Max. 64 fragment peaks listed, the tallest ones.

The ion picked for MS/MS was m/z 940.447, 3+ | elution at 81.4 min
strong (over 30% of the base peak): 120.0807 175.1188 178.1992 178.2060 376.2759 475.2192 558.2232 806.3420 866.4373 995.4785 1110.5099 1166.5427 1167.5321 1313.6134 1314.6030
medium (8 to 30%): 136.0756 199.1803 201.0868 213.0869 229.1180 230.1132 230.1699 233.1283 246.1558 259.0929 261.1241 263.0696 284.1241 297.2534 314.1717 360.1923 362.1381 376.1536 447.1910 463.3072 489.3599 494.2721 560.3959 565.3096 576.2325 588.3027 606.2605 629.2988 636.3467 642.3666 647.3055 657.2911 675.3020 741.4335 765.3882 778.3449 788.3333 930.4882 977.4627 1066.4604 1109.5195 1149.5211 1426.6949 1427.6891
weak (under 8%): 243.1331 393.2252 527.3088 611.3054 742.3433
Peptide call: EALM[Oxidation]DVMPYVDILFGNETEAATFAR
How sure: 99%
Mods: oxidation on M4; Chemical formula: C125H191N29O41S2; Theoretical neutral mass: 2818.3194 Da
Identified fragments:
| m/z | ion |
|---|---|
| 475.2192 | int LM[Oxidation]DV |
| 866.4373 | y8 |
| 995.4785 | y9 |
| 120.0807 | imm(F) |
| 806.3420 | b7 |
| 1166.5427 | y11 |
| 1313.6134 | y12 |
| 558.2232 | b5-H2O |
| 175.1188 | y1 |
| 636.3467 | y6 |
| 675.3020 | b6 |
| 136.0756 | imm(Y) |
| 657.2911 | b6-H2O |
| 233.1283 | int PY-CO |
| 1427.6891 | y13 isotope |
| 765.3882 | y7 |
| 261.1241 | int PY |
| 376.1536 | int LM[Oxidation]D |
| 362.1381 | int M[Oxidation]DV |
| 263.0696 | int M[Oxidation]D |
| 788.3333 | b7-H2O |
| 494.2721 | y4 |
| 1149.5211 | y11-NH3 |
| 1426.6949 | y13 |
| 565.3096 | y5 |
| 360.1923 | int PYV |
| 246.1558 | y2 |
| 647.3055 | a6 |
| 229.1180 | int DI |
| 1066.4604 | b9 |
| 447.1910 | int ALM[Oxidation]D |
| 1109.5195 | y10 |
| 977.4627 | y9-H2O |
| 201.0868 | b2 |
| 588.3027 | int PYVDI |
| 778.3449 | a7 |
| 576.2325 | b5 |
| 314.1717 | b3 |
| 393.2252 | y3 |
| 742.3433 | b7-CH4SO |
| 611.3054 | b6-CH4SO |

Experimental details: Taxonomy: Mus musculus. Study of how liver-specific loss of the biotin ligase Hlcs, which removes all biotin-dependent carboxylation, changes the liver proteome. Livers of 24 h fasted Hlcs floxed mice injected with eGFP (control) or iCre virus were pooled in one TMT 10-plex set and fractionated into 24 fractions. Experimental condition: run type: fraction series; material: liver; genotype: Hlcs floxed; time: 24 h fasted; tmt mix: eGFP-injected control and iCre-injected Hlcs liver knockout; fraction: 16. Peptides were produced with trypsin as the protease. Instrument = Orbitrap Fusion Lumos; fragmentation = HCD.